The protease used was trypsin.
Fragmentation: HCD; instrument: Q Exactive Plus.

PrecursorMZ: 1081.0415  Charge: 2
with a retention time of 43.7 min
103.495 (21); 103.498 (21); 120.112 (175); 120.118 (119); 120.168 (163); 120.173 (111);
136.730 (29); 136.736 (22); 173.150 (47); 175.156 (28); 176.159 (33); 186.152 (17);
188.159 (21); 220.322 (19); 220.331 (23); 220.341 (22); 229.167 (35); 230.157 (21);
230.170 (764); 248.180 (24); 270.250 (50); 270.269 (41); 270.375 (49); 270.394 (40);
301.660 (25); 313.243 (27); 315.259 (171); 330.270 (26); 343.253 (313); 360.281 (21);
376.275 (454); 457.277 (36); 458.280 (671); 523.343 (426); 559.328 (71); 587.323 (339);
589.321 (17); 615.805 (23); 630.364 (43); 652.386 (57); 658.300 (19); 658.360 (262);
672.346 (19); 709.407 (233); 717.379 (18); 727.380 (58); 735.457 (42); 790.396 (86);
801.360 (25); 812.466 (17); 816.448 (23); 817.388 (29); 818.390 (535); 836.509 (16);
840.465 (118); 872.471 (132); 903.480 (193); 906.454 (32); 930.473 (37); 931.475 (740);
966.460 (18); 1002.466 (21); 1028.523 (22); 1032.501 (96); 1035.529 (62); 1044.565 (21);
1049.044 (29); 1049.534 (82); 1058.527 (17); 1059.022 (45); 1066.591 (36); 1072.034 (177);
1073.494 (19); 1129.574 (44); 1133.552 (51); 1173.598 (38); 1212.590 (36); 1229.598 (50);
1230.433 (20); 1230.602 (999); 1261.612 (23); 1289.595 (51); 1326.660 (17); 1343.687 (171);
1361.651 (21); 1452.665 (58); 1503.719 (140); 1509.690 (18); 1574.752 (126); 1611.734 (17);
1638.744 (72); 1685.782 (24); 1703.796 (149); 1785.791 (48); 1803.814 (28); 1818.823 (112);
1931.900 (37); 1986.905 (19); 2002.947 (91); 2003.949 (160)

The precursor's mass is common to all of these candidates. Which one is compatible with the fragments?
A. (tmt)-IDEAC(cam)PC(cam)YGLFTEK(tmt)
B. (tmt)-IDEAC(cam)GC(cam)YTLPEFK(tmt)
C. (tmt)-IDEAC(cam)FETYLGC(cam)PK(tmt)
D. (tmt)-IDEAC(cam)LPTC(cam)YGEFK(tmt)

The answer is D, (tmt)-IDEAC(cam)LPTC(cam)YGEFK(tmt).

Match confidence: confident
Identified fragments: 376.275 y1, 523.343 y2, 652.386 y3, 709.407 y4, 872.471 y5, 1032.501 y6, 1133.552 y7, 1230.602 y8, 615.805 y8^2+, 1343.687 y9, 672.346 y9^2+, 1503.719 y10, 1574.752 y11, 1703.796 y12, 1818.823 y13, 343.253 b1, 458.280 b2, 587.323 b3, 658.360 b4, 818.390 b5, 931.475 b6, 1028.523 b7, 1129.574 b8, 1289.595 b9, 1452.665 b10, 1509.690 b11, 1638.744 b12, 1785.791 b13, 1212.590 y8-H2O, 1326.660 y9-NH3, 1685.782 y12-H2O, 315.259 a1, 559.328 a3, 630.364 a4, 790.396 a5, 903.480 a6, 1261.612 a9, 1072.034 precursor-H2O^2+, 230.170 intact tag